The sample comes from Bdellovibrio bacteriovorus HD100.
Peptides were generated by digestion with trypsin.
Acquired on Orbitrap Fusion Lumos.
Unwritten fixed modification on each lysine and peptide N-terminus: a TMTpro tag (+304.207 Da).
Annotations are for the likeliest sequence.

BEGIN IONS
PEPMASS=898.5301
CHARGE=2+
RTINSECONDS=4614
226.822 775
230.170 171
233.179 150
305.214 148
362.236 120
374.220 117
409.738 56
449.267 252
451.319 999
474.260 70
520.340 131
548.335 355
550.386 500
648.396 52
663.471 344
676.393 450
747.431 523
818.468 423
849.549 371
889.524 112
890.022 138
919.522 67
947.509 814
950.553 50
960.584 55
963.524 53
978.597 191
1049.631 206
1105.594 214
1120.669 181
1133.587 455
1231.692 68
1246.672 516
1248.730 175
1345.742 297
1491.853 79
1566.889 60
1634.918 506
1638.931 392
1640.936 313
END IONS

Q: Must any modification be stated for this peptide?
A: No reportable modification.

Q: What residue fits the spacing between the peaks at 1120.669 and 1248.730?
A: The gap amounts to 128.061; the matching residue is glutamine (Q) at residue mass 128.059.

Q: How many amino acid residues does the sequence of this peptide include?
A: Its length is 11 residues.

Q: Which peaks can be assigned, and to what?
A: 305.21 = tag ion | 362.24 = b1 | 449.27 = b2 | 451.32 = y1 | 520.34 = a3 | 548.34 = b3 | 550.39 = y2 | 648.40 = a4 | 663.47 = y3 | 676.39 = b4 | 747.43 = b5 | 818.47 = b6 | 849.55 = y4 | 889.52 = parent-H2O++ | 890.02 = parent-NH3++ | 947.51 = b7 | 960.58 = y5-H2O | 978.60 = y5 | 1049.63 = y6 | 1105.59 = a8 | 1120.67 = y7 | 1133.59 = b8 | 1231.69 = y8-NH3 | 1246.67 = b9 | 1248.73 = y8 | 1345.74 = b10

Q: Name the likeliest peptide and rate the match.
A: {"GSVQAAEWLVK": 0.99}

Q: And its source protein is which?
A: 4-hydroxy-tetrahydrodipicolinate reductase (dapB, Q6MRM8), residues 201 to 211.

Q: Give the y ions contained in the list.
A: y1, y2, y3, y4, y5, y6, y7 and y8.

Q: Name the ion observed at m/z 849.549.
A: m/z 849.549 is due to y4, that is, the last 4 residues (WLVK), charge 1+.

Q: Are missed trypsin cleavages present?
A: Missed cleavages: none.